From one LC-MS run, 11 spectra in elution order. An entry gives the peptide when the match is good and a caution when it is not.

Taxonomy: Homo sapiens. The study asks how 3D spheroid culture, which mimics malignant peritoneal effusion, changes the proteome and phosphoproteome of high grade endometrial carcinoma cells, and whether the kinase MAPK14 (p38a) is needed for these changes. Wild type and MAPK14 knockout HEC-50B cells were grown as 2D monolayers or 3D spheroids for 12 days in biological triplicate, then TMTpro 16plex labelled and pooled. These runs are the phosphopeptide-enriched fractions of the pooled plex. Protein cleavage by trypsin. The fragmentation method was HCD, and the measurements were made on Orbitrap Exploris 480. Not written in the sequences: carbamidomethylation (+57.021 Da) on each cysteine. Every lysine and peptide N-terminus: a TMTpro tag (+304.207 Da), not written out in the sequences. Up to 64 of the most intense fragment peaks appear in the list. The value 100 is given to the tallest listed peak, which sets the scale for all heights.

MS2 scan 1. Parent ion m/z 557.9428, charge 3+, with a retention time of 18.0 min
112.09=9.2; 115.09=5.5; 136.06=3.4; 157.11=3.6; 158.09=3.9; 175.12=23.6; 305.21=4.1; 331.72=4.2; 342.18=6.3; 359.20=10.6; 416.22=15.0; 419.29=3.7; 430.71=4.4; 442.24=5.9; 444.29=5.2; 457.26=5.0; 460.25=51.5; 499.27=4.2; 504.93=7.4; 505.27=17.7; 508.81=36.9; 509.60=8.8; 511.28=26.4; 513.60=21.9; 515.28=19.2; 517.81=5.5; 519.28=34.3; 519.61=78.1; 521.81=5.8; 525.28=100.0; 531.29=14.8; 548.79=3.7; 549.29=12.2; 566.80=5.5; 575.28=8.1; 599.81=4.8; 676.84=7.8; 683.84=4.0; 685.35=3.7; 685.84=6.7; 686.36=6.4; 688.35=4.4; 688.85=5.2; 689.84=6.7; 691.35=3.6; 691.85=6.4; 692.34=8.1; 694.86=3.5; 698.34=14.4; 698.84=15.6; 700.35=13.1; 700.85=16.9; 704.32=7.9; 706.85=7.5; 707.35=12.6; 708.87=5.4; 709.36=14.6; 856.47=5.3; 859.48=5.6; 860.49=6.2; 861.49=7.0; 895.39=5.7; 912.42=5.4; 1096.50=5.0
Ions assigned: 175.12 y1 +R, 359.20 y3 +PS, 460.25 y4 +T, 575.28 y5 +D, 704.32 y6 +E, 430.71 y7++ +R, 157.11 y1-H2O, 158.09 y1-NH3, 342.18 y3-NH3, 442.24 y4-H2O, 525.28 precursor-H3PO4+++, 112.09 imm R-NH3, 305.21 cleaved tag
Top candidate: RPSS[+79.9663]REDTPSR, weak, 55%; alternatively RPS[+79.9663]SREDTPSR, weak, 40%
Positional isomers that this scan does not fully resolve.
Species: Homo sapiens

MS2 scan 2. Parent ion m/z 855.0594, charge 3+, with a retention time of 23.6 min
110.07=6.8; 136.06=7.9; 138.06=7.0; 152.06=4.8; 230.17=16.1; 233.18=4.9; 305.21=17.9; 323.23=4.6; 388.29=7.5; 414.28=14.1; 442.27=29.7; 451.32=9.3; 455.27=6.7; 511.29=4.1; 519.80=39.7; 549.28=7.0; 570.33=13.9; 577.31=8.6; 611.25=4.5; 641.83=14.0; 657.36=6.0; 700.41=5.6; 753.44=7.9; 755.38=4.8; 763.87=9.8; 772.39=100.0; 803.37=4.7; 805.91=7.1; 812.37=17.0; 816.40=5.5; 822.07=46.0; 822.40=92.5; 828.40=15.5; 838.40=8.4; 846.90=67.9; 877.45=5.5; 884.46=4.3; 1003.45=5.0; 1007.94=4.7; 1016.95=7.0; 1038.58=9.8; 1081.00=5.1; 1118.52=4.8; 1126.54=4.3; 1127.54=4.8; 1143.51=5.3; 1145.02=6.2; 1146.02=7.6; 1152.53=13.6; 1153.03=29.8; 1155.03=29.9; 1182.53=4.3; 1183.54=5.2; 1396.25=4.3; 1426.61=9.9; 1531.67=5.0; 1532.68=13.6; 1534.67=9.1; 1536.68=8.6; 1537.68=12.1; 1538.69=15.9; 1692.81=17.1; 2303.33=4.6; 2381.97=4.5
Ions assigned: 451.32 y1 +K, 753.44 y4 +SSQ, 455.27 y5++ +R, 1038.58 y6 +E, 519.80 y6++, 577.31 y7++ +D, 641.83 y8++ +E, 763.87 y10++ +ED, 442.27 b1 +H, 570.33 b2 +Q, 657.36 b3 +S, 772.39 b4 +D, 1692.81 y12-H3PO4, 846.90 y12-H3PO4++, 1182.53 b8-H3PO4, 1426.61 b10-H3PO4, 414.28 a1, 822.07 precursor-H3PO4+++, 110.07 imm H, 305.21 cleaved tag, 822.40 precursor-H3PO4+++ M+1, 1183.54 b8-H3PO4 M+1
Top candidate: HQSDPS[+79.9663]EDEDERSSQK as its M+1 isotope, very strong, 99%
Calculated mass: 2561.1528 Da
Explained intensity: 60%
Species: Homo sapiens
Stretches of unproven order: P5-S6, E7-D8, S13-Q15

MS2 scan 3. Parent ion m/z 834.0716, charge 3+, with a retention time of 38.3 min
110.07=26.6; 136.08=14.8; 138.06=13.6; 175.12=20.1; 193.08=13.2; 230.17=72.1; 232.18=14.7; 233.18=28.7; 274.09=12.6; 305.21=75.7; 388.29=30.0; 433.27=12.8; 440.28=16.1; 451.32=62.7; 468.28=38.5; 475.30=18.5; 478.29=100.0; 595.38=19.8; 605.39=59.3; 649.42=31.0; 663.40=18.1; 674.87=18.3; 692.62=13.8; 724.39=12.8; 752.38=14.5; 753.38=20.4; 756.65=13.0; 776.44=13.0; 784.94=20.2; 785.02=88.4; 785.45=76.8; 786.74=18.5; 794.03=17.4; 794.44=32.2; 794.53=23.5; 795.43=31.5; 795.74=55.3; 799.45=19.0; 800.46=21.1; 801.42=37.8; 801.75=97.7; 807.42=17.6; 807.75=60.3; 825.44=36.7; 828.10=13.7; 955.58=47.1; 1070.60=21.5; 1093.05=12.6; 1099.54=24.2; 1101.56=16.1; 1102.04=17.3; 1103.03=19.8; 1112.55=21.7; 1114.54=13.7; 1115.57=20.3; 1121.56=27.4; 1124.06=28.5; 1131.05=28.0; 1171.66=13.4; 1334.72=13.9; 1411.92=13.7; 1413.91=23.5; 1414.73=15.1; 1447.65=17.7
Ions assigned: 451.32 y1 +K, 605.39 y3 +PG, 955.58 y6 +HGR, 478.29 y6++, 1070.60 y7 +D, 1171.66 y8 +T, 1334.72 y9 +Y, 825.44 y12++ +SEV, 468.28 b1 +Y, 753.38 b4-H3PO4, 1447.65 b10-H3PO4, 440.28 a1, 801.42 precursor-H3PO4+++, 110.07 imm H, 136.08 imm Y, 305.21 cleaved tag
Top candidate: YTS[+79.9663]DSEVYTDHGRPGK, moderate, 65%; alternatively YT[+79.9663]SDSEVYTDHGRPGK, very weak, 30%
Positional isomers that this scan does not fully resolve.
Species: Homo sapiens

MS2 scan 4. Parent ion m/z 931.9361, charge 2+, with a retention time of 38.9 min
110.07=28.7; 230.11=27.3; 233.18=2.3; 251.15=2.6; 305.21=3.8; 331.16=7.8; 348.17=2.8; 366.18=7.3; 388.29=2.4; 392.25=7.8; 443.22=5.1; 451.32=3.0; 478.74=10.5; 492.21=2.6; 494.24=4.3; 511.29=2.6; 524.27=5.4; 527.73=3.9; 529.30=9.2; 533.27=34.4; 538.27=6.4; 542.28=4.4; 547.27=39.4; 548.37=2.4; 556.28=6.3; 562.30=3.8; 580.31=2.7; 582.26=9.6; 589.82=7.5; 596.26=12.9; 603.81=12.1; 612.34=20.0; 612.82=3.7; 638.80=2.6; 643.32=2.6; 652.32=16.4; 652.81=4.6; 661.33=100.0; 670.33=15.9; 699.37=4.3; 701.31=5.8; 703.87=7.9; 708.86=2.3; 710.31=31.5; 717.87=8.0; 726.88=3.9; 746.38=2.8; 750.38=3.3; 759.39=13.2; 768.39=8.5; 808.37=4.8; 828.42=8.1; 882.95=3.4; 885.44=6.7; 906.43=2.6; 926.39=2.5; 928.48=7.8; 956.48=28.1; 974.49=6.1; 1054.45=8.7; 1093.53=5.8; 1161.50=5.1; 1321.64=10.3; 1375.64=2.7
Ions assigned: 230.11 y2 +PN, 331.16 y3 +T, 392.25 b1 +S, 529.30 b2 +H, 926.39 b5 +TS[+79.9663]E, 1054.45 b7 +GA, 527.73 b7++, 596.26 b8++ +H, 710.31 b10++ +LD, 511.29 b2-H2O, 612.34 b3-H2O, 699.37 b4-H3PO4, 828.42 b5-H3PO4, 885.44 b6-H3PO4, 956.48 b7-H3PO4, 478.74 b7-H3PO4++, 1093.53 b8-H3PO4, 547.27 b8-H3PO4++, 603.81 b9-H3PO4++, 1321.64 b10-H3PO4, 661.33 b10-H3PO4++, 701.31 b10-H2O++, 717.87 b11-H3PO4++, 768.39 b12-H3PO4++, 808.37 b12-H2O++, 251.15 int HL, 366.18 int HLD, 110.07 imm H, 305.21 cleaved tag
Top candidate: SHTS[+79.9663]EGAHLDITPN, strong, 90%; alternatively SHT[+79.9663]SEGAHLDITPN, very weak, 5%
Positional isomers that this scan does not fully resolve.
Calculated mass: 1861.8532 Da
Explained intensity: 67%
Species: Homo sapiens
Stretches of unproven order: T3-E5, G6-A7, L9-D10, P13-N14

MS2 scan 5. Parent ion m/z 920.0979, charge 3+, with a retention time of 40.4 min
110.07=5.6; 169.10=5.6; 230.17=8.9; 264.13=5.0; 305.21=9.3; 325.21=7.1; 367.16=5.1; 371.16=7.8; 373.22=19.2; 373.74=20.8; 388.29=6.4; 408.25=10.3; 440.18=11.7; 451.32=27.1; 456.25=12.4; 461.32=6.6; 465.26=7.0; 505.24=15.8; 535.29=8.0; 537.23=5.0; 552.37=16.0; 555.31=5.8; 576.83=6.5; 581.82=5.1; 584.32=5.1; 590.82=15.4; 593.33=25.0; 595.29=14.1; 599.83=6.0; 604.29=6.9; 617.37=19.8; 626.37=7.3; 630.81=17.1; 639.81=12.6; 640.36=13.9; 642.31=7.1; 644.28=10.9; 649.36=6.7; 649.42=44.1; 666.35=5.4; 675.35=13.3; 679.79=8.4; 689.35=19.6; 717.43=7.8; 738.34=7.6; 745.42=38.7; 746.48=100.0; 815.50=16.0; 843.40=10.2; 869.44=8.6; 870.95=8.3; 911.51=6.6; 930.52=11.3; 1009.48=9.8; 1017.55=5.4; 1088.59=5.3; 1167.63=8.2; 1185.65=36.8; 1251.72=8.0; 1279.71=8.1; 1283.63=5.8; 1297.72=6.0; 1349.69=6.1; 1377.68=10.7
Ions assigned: 451.32 y1 +K, 552.37 y2 +T, 649.42 y3 +P, 325.21 y3++, 746.48 y4 +P, 373.74 y4++, 1283.63 y9, 642.31 y9++, 461.32 b1 +R, 843.40 b4 +SS[+79.9663]Q, 738.34 b10++, 815.50 y5-H3PO4, 408.25 y5-H3PO4++, 930.52 y6-H3PO4, 1017.55 y7-H3PO4, 1088.59 y8-H3PO4, 1185.65 y9-H3PO4, 593.33 y9-H3PO4++, 617.37 b3-H3PO4, 745.42 b4-H3PO4, 373.22 b4-H3PO4++, 1009.48 b6-H3PO4, 505.24 b6-H3PO4++, 604.29 b8-H3PO4++, 644.28 b8-H2O++, 639.81 b9-H3PO4++, 679.79 b9-H2O++, 1377.68 b10-H3PO4, 689.35 b10-H3PO4++, 169.10 int PA, 371.16 int PASD, 305.21 cleaved tag
Top candidate: RSS[+79.9663]QPS[+79.9663]PTAVPASDS[+79.9663]PPTK, weak, 55%; alternatively RS[+79.9663]SQPS[+79.9663]PTAVPASDS[+79.9663]PPTK, weak, 40%
Positional isomers that this scan does not fully resolve.
Species: Homo sapiens

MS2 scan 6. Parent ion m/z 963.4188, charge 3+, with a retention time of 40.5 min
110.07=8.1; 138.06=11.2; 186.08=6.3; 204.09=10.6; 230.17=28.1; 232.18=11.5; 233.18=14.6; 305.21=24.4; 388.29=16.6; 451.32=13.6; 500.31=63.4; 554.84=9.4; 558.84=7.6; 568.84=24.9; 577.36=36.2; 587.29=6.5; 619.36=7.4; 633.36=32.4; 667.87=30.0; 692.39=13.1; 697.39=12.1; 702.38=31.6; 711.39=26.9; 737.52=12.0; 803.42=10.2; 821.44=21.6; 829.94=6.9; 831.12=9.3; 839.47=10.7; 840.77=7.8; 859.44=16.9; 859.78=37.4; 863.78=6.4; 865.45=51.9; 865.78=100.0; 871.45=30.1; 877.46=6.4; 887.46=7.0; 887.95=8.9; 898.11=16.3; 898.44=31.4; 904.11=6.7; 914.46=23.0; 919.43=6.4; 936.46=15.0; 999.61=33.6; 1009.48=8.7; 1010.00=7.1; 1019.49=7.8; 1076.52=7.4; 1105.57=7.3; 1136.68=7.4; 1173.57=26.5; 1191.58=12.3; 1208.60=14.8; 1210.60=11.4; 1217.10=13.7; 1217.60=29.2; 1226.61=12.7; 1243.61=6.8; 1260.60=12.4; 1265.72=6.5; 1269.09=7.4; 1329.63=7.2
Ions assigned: 737.52 b1 +K, 999.61 b3 +FD, 500.31 b3++, 1136.68 b4 +H, 568.84 b4++, 1265.72 b5 +E, 633.36 b5++, 577.36 y3-H3PO4, 692.39 y4-H3PO4, 821.44 y5-H3PO4, 936.46 y6-H3PO4, 1191.58 y9-H3PO4, 667.87 b6-H3PO4++, 110.07 imm H, 305.21 cleaved tag
Top candidate: KFDHES[+79.9663]S[+79.9663]PGTDEDKS[+79.9663]G, moderate, 80%; alternatively KFDHES[+79.9663]SPGT[+79.9663]DEDKS[+79.9663]G, very weak, 10%
Positional isomers that this scan does not fully resolve.
Species: Homo sapiens

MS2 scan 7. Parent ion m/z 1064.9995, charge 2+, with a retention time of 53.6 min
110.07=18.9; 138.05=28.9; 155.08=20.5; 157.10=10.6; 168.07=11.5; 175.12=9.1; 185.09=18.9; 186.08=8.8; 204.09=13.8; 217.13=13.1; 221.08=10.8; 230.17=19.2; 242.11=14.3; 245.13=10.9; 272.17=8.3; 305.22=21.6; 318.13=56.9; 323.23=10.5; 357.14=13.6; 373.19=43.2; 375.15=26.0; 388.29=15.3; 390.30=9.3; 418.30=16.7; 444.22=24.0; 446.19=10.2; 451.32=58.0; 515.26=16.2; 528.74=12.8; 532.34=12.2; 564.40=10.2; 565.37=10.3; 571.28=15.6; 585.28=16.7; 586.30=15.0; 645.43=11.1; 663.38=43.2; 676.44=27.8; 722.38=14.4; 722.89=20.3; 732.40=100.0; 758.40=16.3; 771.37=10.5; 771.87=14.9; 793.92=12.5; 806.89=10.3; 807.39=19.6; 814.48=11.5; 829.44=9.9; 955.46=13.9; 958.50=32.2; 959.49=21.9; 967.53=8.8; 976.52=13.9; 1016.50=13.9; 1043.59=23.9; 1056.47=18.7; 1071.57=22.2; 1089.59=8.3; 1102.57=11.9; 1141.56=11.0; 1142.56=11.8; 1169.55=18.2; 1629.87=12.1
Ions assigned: 221.08 y2 +SD, 318.13 y3 +P, 375.15 y4 +G, 446.19 y5 +A, 663.38 b3 +RSD, 1056.47 b6 +S[+79.9663]PE, 1169.55 b7 +I, 771.37 b10++ +PFQ, 806.89 b11++ +A, 357.14 y4-H2O, 732.40 b4-H3PO4, 829.44 b5-H3PO4, 958.50 b6-H3PO4, 1071.57 b7-H3PO4, 722.38 b10-H3PO4++, 1141.56 a7, 242.11 int GPS, 373.19 int PFQ, 444.22 int PFQA, 515.26 int PFQAA, 586.30 int PFQAAA, 305.22 cleaved tag, 722.89 b10-H3PO4++ M+1, 771.87 b10++ M+1, 807.39 b11++ M+1, 1142.56 a7 M+1
Top candidate: RSDS[+79.9663]PEIPFQAAAGPSD, very strong, 99%
Calculated mass: 2127.9799 Da
Explained intensity: 51%
Species: Homo sapiens
Stretches of unproven order: R1-D3, S4-E6, P8-Q10, S16-D17

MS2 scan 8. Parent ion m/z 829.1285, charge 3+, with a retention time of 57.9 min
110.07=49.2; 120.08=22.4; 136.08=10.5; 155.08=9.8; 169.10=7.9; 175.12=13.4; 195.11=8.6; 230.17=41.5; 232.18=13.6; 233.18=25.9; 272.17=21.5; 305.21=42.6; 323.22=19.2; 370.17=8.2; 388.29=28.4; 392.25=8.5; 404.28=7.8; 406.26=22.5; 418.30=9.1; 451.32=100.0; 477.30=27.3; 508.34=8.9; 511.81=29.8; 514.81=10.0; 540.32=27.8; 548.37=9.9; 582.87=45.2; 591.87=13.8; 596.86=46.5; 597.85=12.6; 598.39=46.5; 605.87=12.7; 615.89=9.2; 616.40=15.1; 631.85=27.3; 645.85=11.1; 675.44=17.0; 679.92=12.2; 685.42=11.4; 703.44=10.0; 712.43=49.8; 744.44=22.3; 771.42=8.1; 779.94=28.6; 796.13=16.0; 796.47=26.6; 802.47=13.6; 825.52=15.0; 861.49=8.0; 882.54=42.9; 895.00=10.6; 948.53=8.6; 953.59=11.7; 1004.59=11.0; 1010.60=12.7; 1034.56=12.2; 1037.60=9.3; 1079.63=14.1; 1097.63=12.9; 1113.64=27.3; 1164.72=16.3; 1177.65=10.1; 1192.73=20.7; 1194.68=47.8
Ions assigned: 451.32 y1 +K, 598.39 y2 +F, 712.43 y3 +N, 825.52 y4 +L, 882.54 y5 +G, 1010.60 y6 +Q, 1097.63 y7 +S, 1194.68 y8 +P, 597.85 y8++, 406.26 b1 +T, 953.59 b3 +KD, 477.30 b3++, 645.85 b6++ +S[+79.9663]GL, 1177.65 y8-NH3, 511.81 b4-H3PO4++, 1079.63 b5-H3PO4, 540.32 b5-H3PO4++, 596.86 b6-H3PO4++, 895.00 b12-H3PO4++, 796.13 precursor-H3PO4+++, 370.17 int PSQG, 120.08 imm F, 305.21 cleaved tag, 796.47 precursor-H3PO4+++ M+1
Top candidate: TKDS[+79.9663]GLPSQGLNFK as its M+1 isotope, very strong, 99%
Calculated mass: 2483.3607 Da
Explained intensity: 50%
Species: Homo sapiens
Stretches of unproven order: K2-D3, S4-L6

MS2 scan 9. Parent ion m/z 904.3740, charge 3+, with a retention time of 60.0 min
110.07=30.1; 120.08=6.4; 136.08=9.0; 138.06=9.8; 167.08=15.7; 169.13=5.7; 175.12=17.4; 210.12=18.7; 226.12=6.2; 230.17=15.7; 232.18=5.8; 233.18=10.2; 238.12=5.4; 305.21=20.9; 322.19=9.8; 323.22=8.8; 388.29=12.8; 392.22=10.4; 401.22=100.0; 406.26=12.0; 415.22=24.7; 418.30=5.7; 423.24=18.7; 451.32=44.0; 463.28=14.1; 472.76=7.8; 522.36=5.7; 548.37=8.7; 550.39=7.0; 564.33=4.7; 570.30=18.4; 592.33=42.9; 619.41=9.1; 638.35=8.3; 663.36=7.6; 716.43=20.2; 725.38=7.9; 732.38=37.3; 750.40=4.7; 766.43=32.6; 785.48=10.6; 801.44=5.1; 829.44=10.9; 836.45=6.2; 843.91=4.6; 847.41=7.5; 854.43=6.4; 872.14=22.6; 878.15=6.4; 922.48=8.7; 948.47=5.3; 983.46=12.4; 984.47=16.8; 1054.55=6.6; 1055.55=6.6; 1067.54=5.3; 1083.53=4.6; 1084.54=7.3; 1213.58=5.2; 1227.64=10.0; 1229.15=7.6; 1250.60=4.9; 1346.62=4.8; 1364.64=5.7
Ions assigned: 175.12 y1 +R, 322.19 y2 +F, 423.24 y3 +T, 570.30 y4 +F, 766.43 y6 +PV, 463.28 b2 +GT, 592.33 b3 +E, 663.36 b4 +A, 922.48 y8-H3PO4, 732.38 b5-H3PO4, 829.44 b6-H3PO4, 1054.55 b8-H3PO4, 564.33 a3, 120.08 imm F, 305.21 cleaved tag, 1055.55 b8-H3PO4 M+1
Top candidate: GTEAS[+79.9663]PPQNNSGS[+79.9663]SS[+79.9663]PVFTFR, weak, 40%; alternatively GTEAS[+79.9663]PPQNNS[+79.9663]GSSS[+79.9663]PVFTFR, very weak, 35%; alternatively GTEAS[+79.9663]PPQNNSGS[+79.9663]S[+79.9663]SPVFTFR, very weak, 10%; alternatively GTEAS[+79.9663]PPQNNS[+79.9663]GSS[+79.9663]SPVFTFR, very weak, 10%
Positional isomers that this scan does not fully resolve.
Species: Homo sapiens

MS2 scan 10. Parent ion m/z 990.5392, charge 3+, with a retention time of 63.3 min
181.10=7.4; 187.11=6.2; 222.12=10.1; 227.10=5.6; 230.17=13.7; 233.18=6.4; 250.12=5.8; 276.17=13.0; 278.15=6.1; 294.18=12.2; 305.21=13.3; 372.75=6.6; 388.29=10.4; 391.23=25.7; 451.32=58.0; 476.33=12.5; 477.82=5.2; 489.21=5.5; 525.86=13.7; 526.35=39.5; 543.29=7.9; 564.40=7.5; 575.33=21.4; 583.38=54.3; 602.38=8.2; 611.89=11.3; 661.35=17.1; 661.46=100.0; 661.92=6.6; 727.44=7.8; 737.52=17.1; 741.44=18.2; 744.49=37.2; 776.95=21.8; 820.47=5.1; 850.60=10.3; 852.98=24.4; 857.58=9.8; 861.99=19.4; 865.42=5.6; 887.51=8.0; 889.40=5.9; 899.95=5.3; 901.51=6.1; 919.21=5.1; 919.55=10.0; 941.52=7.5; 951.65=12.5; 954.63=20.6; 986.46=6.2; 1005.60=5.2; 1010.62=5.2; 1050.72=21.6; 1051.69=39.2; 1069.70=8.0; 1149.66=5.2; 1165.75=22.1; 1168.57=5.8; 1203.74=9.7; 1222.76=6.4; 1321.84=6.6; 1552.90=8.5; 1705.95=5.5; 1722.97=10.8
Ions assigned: 451.32 y1 +K, 564.40 y2 +I, 661.46 y3 +P, 1069.70 y7, 737.52 b1 +K, 850.60 b2 +L, 951.65 b3 +T, 476.33 b3++, 1050.72 b4 +V, 525.86 b4++, 1165.75 b5 +N[+0.9840], 583.38 b5++, 1222.76 b6 +G, 611.89 b6++, 1321.84 b7 +V, 741.44 b8++ +C, 1552.90 b9 +A, 776.95 b9++, 744.49 y4-H2O, 372.75 y4-H2O++, 857.58 y5-H2O, 954.63 y6-H2O, 477.82 y6-H2O++, 1051.69 y7-H2O, 526.35 y7-H2O++, 865.42 y12-H2O++, 489.21 int T[+79.9663]PPL, 305.21 cleaved tag
Top candidate: KLTVN[+0.9840]GVCAS[+79.9663]T[+79.9663]PPLTPIK, moderate, 75%

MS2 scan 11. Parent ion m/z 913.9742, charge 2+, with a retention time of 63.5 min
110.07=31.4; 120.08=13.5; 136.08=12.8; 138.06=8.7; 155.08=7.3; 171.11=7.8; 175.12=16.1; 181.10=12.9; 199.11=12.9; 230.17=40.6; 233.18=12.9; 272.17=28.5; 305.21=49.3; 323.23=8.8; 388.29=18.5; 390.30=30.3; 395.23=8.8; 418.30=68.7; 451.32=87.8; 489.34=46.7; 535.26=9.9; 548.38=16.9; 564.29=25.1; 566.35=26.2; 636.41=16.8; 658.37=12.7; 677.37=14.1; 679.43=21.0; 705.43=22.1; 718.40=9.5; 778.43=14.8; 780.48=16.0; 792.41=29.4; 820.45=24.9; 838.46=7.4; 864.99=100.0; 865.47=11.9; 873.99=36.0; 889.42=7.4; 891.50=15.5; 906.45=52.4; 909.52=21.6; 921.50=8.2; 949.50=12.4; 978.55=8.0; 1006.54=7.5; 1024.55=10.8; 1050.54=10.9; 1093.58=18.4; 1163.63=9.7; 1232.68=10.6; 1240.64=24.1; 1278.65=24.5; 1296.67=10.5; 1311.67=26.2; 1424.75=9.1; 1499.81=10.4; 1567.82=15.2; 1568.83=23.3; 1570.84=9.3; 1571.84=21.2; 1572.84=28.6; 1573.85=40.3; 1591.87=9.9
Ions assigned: 451.32 y1 +K, 566.35 y2 +D, 679.43 y3 +L, 780.48 y4 +T, 909.52 y5 +E, 1024.55 y6 +D, 418.30 b1 +L, 489.34 b2 +A, 636.41 b3 +F, 1006.54 y6-H2O, 1093.58 y7-H3PO4, 1240.64 y8-H3PO4, 1311.67 y9-H3PO4, 705.43 b4-H3PO4, 820.45 b5-H3PO4, 949.50 b6-H3PO4, 1050.54 b7-H3PO4, 1163.63 b8-H3PO4, 1278.65 b9-H3PO4, 390.30 a1, 864.99 precursor-H3PO4++, 120.08 imm F, 305.21 cleaved tag
Top candidate: LAFS[+79.9663]DETLDK, very strong, 99%
Calculated mass: 1825.9360 Da
Explained intensity: 50%
Species: Homo sapiens
Stretches of unproven order: none